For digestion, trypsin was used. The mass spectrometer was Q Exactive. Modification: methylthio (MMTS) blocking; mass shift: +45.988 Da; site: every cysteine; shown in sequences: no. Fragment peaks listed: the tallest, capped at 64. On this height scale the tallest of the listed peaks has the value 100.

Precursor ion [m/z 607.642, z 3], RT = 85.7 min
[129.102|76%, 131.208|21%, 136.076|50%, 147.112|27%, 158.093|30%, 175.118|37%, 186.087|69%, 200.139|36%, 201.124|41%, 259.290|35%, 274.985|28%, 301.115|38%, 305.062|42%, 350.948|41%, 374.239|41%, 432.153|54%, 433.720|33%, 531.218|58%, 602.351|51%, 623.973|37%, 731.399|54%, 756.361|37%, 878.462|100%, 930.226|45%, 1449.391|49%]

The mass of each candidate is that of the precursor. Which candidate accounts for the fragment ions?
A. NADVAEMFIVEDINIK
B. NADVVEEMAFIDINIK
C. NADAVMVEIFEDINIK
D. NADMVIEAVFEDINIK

Answer: D

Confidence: near certain
Matched peaks:
129.102 → y1-H2O+
147.112 → y1+
158.093 → a2+
186.087 → b2+
301.115 → b3+
374.239 → y3+
432.153 → b4+
531.218 → b5+
602.351 → y5+
731.399 → y6+
878.462 → y7+